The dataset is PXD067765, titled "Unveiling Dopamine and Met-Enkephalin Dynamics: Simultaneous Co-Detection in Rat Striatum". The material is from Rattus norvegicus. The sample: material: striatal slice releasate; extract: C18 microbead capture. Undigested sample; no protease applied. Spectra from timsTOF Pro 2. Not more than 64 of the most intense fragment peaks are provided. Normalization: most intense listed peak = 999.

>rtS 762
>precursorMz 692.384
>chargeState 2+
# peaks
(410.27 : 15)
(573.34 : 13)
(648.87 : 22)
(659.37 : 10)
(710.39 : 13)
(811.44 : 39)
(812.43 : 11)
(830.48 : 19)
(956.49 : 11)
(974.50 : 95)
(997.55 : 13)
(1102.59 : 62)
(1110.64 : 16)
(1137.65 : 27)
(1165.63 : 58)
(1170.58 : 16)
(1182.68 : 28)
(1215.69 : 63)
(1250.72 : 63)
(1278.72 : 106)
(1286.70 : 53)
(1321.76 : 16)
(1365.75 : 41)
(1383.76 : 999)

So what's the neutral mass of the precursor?
From (m/z − 1.00728) × 2 we get 1382.753 Da.

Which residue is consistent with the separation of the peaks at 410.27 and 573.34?
Measured gap 163.07 versus residue mass 163.06: a match to tyrosine (Y).

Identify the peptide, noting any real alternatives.
PAIKYTRPTHLS
Certainty: 99%
Lower-ranked matches: none

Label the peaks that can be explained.
410.27 = b4, 573.34 = b5, 710.39 = y6, 811.44 = y7, 812.43 = y7 iso1, 830.48 = b7, 956.49 = y8-H2O, 974.50 = y8, 1102.59 = y9, 1137.65 = a10, 1165.63 = b10, 1215.69 = y10, 1250.72 = a11, 1278.72 = b11, 1286.70 = y11, 1383.76 = precursor

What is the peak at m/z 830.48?
The signal at m/z 830.48 corresponds to b7, namely the first 7 residues (PAIKYTR), charge 1+.

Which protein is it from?
Microtubule-associated protein 2 (Map2, P15146), residues 1496 to 1507.